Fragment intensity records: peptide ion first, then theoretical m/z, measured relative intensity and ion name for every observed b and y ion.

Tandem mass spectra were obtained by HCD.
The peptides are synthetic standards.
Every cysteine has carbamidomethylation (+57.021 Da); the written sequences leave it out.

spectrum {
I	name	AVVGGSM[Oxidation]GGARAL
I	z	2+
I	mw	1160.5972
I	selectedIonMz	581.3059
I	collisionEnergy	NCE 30
Mass | I | Ion
171.113 | 71 | b2
203.139 | 2 | y2
270.181 | 13 | b3
327.203 | 5 | b4
346.181 | 7 | y7^2
359.240 | 5 | y3
384.224 | 1 | b5
389.697 | 7 | y8^2
418.208 | 8 | y9^2
430.277 | 3 | y4
446.719 | 19 | y10^2
487.299 | 4 | y5
496.253 | 97 | y11^2
515.759 | 2 | b12^2
544.320 | 32 | y6
545.787 | 3 | y12^2
691.356 | 15 | y7
778.388 | 11 | y8
803.372 | 1 | b10
835.409 | 25 | y9
892.431 | 100 | y10
991.499 | 45 | y11
}

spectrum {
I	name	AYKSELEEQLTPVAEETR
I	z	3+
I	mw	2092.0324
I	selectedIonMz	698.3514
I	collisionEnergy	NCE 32
Mass | I | Ion
175.119 | 3 | y1
235.108 | 3 | b2
276.167 | 9 | y2
401.209 | 20 | y7^2
405.209 | 3 | y3
451.733 | 4 | y8^2
475.727 | 3 | b8^2
534.252 | 5 | y4
539.756 | 3 | b9^2
579.277 | 3 | b5
605.289 | 25 | y5
646.822 | 3 | b11^2
692.361 | 8 | b6
704.357 | 12 | y6
801.410 | 100 | y7
821.404 | 8 | b7
822.410 | 3 | y14^2
902.458 | 23 | y8
950.447 | 6 | b8
1015.542 | 7 | y9
1078.505 | 11 | b9
1191.589 | 3 | b10
1292.637 | 2 | b11
}

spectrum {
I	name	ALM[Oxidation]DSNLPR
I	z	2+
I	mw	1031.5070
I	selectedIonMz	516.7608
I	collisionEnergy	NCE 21
Mass | I | Ion
175.119 | 4 | y1
185.128 | 26 | b2
272.172 | 37 | y2
332.164 | 11 | b3
385.256 | 6 | y3
424.700 | 100 | y7^2
447.191 | 6 | b4
481.242 | 23 | y8^2
499.299 | 7 | y4
534.223 | 3 | b5
586.331 | 12 | y5
648.266 | 3 | b6
701.358 | 44 | y6
761.350 | 15 | b7
848.393 | 72 | y7
}

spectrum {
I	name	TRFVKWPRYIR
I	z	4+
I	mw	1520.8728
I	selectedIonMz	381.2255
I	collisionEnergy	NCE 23
Mass | I | Ion
175.119 | 5 | y1
258.156 | 7 | b2
288.203 | 4 | y2
297.505 | 4 | y6^3
316.698 | 2 | b5^2
340.203 | 7 | y7^3
352.714 | 80 | y5^2
357.879 | 4 | b8^3
373.226 | 3 | y8^3
405.224 | 21 | b3
409.737 | 17 | b6^2
422.249 | 3 | y9^3
445.753 | 100 | y6^2
451.266 | 3 | y3
474.282 | 4 | y10^3
504.293 | 31 | b4
509.801 | 55 | y7^2
559.335 | 3 | y8^2
632.388 | 13 | b5
}

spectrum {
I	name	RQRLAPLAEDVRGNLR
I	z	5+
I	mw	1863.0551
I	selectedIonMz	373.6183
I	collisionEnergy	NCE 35
Mass | I | Ion
175.119 | 19 | y1
221.138 | 20 | b3^2
277.680 | 16 | b4^2
285.167 | 1 | b2
288.203 | 3 | y2
308.188 | 5 | y5^2
313.198 | 100 | b5^2
357.722 | 71 | y6^2
361.725 | 18 | b6^2
402.246 | 1 | y3
415.236 | 19 | y7^2
418.267 | 25 | b7^2
453.785 | 6 | b8^2
459.267 | 14 | y4
479.757 | 18 | y8^2
488.279 | 10 | b13^3
515.275 | 19 | y9^2
722.442 | 2 | b6
}

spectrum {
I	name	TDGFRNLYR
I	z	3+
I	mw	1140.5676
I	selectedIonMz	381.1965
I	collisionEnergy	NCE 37
Mass | I | Ion
175.119 | 99 | y1
217.082 | 11 | b2
338.182 | 45 | y2
361.209 | 17 | y5^2
434.743 | 9 | y6^2
451.266 | 23 | y3
463.254 | 100 | y7^2
520.767 | 18 | y8^2
565.309 | 60 | y4
577.273 | 2 | b5
}

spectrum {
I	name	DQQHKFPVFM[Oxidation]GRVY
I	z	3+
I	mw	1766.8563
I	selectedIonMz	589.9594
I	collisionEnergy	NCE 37
Mass | I | Ion
182.081 | 17 | y1
244.093 | 71 | b2
281.150 | 6 | y2
319.156 | 2 | b5^2
372.151 | 21 | b3
392.690 | 23 | b6^2
394.692 | 10 | y6^2
437.251 | 6 | y3
441.217 | 31 | b7^2
490.751 | 6 | b8^2
492.752 | 19 | y8^2
494.272 | 81 | y4
509.210 | 33 | b4
630.334 | 2 | y10^2
637.305 | 44 | b5
641.308 | 62 | y5
784.374 | 46 | b6
788.376 | 100 | y6
887.444 | 19 | y7
980.495 | 2 | b8
984.497 | 25 | y8
1131.566 | 6 | y9
}

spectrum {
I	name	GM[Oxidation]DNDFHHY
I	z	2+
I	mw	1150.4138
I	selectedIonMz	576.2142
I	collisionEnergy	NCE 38
Mass | I | Ion
182.081 | 13 | y1
205.064 | 19 | b2
302.137 | 6 | y4^2
319.140 | 100 | y2
320.091 | 7 | b3
359.651 | 3 | y5^2
456.199 | 33 | y3
603.267 | 16 | y4
718.294 | 14 | y5
832.337 | 18 | y6
947.364 | 26 | y7
}

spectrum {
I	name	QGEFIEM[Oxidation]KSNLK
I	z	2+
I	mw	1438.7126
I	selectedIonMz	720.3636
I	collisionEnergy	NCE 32
Mass | I | Ion
147.113 | 56 | y1
186.087 | 42 | b2
260.197 | 32 | y2
315.130 | 83 | b3
374.240 | 24 | y3
461.272 | 64 | y4
462.198 | 18 | b4
489.768 | 11 | y8^2
563.302 | 26 | y9^2
575.282 | 6 | b5
589.367 | 41 | y5
627.824 | 7 | y10^2
656.334 | 31 | y11^2
704.325 | 8 | b6
736.402 | 42 | y6
865.445 | 100 | y7
978.529 | 50 | y8
1125.597 | 36 | y9
1254.640 | 9 | y10
1311.661 | 8 | y11
}

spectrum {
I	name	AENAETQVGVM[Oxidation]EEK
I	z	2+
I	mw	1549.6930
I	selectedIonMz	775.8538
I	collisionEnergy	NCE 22
Mass | I | Ion
147.113 | 6 | y1
201.087 | 13 | b2
276.155 | 6 | y2
315.130 | 29 | b3
386.167 | 29 | b4
405.198 | 11 | y3
515.210 | 31 | b5
552.233 | 32 | y4
616.257 | 13 | b6
618.792 | 2 | y11^2
651.302 | 9 | y5
675.814 | 26 | y12^2
708.323 | 100 | y6
740.335 | 3 | y13^2
744.316 | 19 | b7
807.392 | 50 | y7
843.384 | 33 | b8
900.406 | 5 | b9
935.450 | 30 | y8
999.474 | 11 | b10
1036.498 | 75 | y9
1146.510 | 4 | b11
1165.541 | 41 | y10
1236.578 | 20 | y11
1275.552 | 3 | b12
1350.621 | 9 | y12
1404.595 | 4 | b13
}

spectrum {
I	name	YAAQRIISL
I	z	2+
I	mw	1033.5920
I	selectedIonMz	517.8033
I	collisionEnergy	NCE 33
Mass | I | Ion
132.102 | 17 | y1
219.134 | 37 | y2
235.108 | 36 | b2
295.656 | 8 | b5^2
306.145 | 3 | b3
332.218 | 1 | y3
352.198 | 5 | b6^2
452.256 | 3 | b8^2
590.305 | 18 | b5
601.403 | 9 | y5
703.389 | 26 | b6
729.462 | 18 | y6
800.499 | 100 | y7
816.473 | 24 | b7
871.536 | 49 | y8
903.505 | 8 | b8
}

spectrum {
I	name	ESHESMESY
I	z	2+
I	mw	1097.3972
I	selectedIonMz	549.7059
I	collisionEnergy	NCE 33
Mass | I | Ion
182.081 | 100 | y1
217.082 | 4 | b2
269.113 | 54 | y2
354.141 | 22 | b3
483.183 | 25 | b4
485.185 | 2 | y8^2
570.215 | 28 | b5
701.256 | 24 | b6
830.299 | 28 | b7
882.330 | 1 | y7
917.331 | 11 | b8
}

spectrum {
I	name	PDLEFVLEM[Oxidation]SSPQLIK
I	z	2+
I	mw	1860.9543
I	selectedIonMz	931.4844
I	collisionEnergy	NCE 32
Mass | I | Ion
147.113 | 19 | y1
213.087 | 100 | b2
260.197 | 14 | y2
326.171 | 76 | b3
373.281 | 12 | y3
455.214 | 87 | b4
598.392 | 82 | y5
602.282 | 82 | b5
685.424 | 19 | y6
701.350 | 43 | b6
772.456 | 28 | y7
814.435 | 12 | b7
919.492 | 27 | y8
943.477 | 10 | b8
1048.534 | 44 | y9
1090.513 | 5 | b9
1161.618 | 74 | y10
1260.687 | 33 | y11
1264.577 | 3 | b11
1407.755 | 24 | y12
1489.688 | 2 | b13
1536.798 | 8 | y13
1649.882 | 3 | y14
}